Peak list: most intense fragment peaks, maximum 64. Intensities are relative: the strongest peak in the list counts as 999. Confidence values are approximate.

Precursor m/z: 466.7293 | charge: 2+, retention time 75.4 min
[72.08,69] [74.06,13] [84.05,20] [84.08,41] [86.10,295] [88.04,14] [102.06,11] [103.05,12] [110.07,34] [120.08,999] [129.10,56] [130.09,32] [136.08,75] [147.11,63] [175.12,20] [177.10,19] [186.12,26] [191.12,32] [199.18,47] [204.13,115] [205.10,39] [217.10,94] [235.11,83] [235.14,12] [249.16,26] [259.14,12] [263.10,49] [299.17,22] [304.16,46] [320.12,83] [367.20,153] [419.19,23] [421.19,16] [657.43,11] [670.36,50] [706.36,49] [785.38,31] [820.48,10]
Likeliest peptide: FDGFVYGK (confidence 0.99)
Modifications: none
Bond coverage: 6 of 7
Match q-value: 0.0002
Taxon: Glycine max
Annotated peaks: imm V 72.08, imm K-NH3 84.08, imm D 88.04, imm F 120.08, y1-H2O 129.10, y1-NH3 130.09, imm Y 136.08, y1 147.11, internal GF-CO 177.10, y2-H2O 186.12, y2 204.13, internal GF 205.10, a2 235.11, b2 263.10, internal GFV 304.16, b3 320.12, y3 367.20, internal DGFV 419.19, y6 670.36, y7 785.38

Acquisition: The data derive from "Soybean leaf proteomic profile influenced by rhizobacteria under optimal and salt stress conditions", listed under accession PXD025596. Species: Glycine max. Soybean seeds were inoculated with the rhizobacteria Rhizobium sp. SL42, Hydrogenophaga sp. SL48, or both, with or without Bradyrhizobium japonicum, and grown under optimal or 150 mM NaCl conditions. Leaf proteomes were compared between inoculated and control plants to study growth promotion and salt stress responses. Sample conditions: material: leaf; setting: growth chamber, vermiculite; time: 28 days after planting. The peptides come from proteins digested with trypsin. Spectra were acquired on Q Exactive HF.